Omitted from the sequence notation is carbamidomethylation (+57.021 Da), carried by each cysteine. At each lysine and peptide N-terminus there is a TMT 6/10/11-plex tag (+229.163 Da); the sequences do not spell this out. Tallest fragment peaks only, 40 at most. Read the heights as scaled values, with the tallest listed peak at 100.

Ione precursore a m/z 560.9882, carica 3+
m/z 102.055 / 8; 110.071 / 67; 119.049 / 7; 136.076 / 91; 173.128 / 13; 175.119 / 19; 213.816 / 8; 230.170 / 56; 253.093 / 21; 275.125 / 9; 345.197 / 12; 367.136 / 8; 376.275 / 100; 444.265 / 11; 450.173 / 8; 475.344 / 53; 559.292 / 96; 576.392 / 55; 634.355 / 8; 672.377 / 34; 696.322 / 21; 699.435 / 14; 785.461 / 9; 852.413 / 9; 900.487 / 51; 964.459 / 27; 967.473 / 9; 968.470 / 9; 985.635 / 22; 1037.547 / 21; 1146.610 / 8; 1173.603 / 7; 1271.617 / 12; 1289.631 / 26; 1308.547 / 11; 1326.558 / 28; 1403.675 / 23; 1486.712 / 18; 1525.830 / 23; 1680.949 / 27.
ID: GMYDVGLPSRK
Estimated confidence: 0.90
Modifications: only the fixed ones
Explained intensity: 32%
Organism: Homo sapiens
Neutral mass: 1679.943 Da
Fragment ions:
376.275	y1
985.635	y7
696.322	b4
852.413	b6
699.435	y4-NH3
1680.949	prec
136.076	imm. Y
230.170	intact tag

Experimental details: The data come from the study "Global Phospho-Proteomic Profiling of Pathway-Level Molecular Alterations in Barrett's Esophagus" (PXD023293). The sample comes from Homo sapiens. Enzymatic digestion was performed using trypsin. Spectrometer: Q Exactive HF-X. Peaks come from MaxQuant's processed lists, in which most multiply charged fragments are given as 1+.